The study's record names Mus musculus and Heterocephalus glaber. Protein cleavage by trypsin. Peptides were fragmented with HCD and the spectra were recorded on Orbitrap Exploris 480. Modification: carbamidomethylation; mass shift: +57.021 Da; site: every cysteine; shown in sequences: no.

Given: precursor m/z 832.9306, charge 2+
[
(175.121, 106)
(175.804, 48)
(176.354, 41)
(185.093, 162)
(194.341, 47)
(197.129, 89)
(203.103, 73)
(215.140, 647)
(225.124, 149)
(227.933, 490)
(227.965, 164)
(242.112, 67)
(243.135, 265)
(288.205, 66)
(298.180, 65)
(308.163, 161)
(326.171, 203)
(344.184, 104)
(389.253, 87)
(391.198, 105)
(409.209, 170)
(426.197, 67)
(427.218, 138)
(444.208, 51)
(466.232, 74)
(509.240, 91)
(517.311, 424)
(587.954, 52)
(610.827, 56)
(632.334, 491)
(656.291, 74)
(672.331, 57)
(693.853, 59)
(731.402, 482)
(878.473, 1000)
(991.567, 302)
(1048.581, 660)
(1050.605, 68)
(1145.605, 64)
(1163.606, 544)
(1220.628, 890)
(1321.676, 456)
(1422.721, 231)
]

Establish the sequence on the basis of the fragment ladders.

For precursor m/z 832.9306 and charge 2+: neutral mass 1663.847 Da.

Start at 19.018 (water plus a proton) and follow the y series from the C-terminus:
y1 175.121: +156.103 = R
y2 288.205: +113.084 = L/I
y3 389.253: +101.048 = T
y4 517.311: +128.058 = Q
y5 632.334: +115.023 = D
y6 731.402: +99.068 = V
y7 878.473: +147.071 = F
y8 991.567: +113.094 = L/I
y9 1048.581: +57.014 = G
y10 1163.606: +115.025 = possibly D
y11 1220.628: +57.022 = G
y12 1321.676: +101.048 = T
y13 1422.721: +101.045 = T
The gap from the last y ion to the whole peptide (MH+) is 242.13, which corresponds to a mass that would fit E + L/I, or K + N

The b series is read from the N-terminus and starts from a proton (1.007):
b2 243.135: +242.128 = a mass that would fit E + L/I, or K + N
b3 344.184: +101.049 = T

Combined: [gap 242.128]TTG[gap 115.025]GLFVDQTLR. These steps give only the mass of each gap. Any L could be I.

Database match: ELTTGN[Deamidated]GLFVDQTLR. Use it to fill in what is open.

EL accounts for the 242.128 gap (calc. 242.127).
N[Deamidated] accounts for the 115.025 gap (calc. 115.027).
Whole peptide: calculated 1663.842 Da, measured 1663.847.

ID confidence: confident, 99%
Peak identities:
* 175.12 = y1
* 185.09 = internal-TT-18
* 203.10 = internal-TT
* 215.14 = a2
* 225.12 = b2-18
* 243.14 = b2
* 288.21 = y2
* 326.17 = b3-18
* 344.18 = b3
* 389.25 = y3
* 427.22 = b4-18
* 444.21 = internal-VDQT
* 517.31 = y4
* 610.83 = y11(2+)
* 632.33 = y5
* 656.29 = b7-18
* 731.40 = y6
* 878.47 = y7
* 991.57 = y8
* 1048.58 = y9
* 1145.61 = y10-18
* 1163.61 = y10
* 1220.63 = y11
* 1321.68 = y12
* 1422.72 = y13